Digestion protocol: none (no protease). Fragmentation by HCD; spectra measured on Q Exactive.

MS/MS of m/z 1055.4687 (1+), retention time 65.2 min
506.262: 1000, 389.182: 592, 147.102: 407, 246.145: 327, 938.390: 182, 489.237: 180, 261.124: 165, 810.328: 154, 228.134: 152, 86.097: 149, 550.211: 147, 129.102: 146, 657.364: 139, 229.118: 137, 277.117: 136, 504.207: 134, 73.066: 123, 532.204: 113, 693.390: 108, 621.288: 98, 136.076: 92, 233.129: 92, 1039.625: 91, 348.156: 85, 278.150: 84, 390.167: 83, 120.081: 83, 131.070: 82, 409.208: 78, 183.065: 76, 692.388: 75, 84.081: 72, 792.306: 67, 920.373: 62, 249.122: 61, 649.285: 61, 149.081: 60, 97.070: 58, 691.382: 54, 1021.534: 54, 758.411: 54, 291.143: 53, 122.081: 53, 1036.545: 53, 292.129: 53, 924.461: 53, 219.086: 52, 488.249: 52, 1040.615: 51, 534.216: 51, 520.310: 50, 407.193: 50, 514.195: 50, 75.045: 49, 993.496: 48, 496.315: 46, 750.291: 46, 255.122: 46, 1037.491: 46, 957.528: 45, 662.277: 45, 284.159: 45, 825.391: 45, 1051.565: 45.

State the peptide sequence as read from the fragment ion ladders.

The precursor at m/z 1055.4687, charge 1+, has a neutral mass of 1054.461 Da.

Starting from water plus a proton (19.018), the y series reads from the C-terminus:
y2 246.145: +227.127 = a mass that would fit A + R, or L/I + N, or Q + V
y3 409.208: +163.063 = Y
y4 506.262: +97.054 = P
y5 621.288: +115.026 = D
MH+ - last y ion: 434.18 = a gap (residues unknown)

Beginning at a proton (1.007), read the b ions from the N-terminus:
b2 277.117: +276.110 = a mass that would fit E + F
b3 348.156: +71.039 = A
b5 550.211: +202.055 = a mass that would fit D + S
b7 810.328: +260.117 = a mass that would fit L/I + M(+15.99), or P + Y
b8 938.390: +128.062 = Q
Delta mass, final b ion to full peptide (MH+ minus water): 99.07 = V

From b 348.156, y 621.288 and the neutral mass: 87.03 = S

What the steps support is <276.110>ASDPYQV; they leave the rest open.

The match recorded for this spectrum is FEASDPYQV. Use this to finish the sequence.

276.110 = FE (calculated 276.111)
The peptide's calculated mass is 1054.461 Da.

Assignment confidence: 99%
Identified fragments: y4 506.262; internal PYQ 389.182; y2 246.145; b8 938.390; y4-NH3 489.237; b7 810.328; y2-H2O 228.134; b5 550.211; b2 277.117; internal DPYQ 504.207; b5-H2O 532.204; y5 621.288; immonium Y 136.076; b3 348.156; immonium F 120.081; y3 409.208; b8-H2O 920.373; a2 249.122; y4-H2O 488.249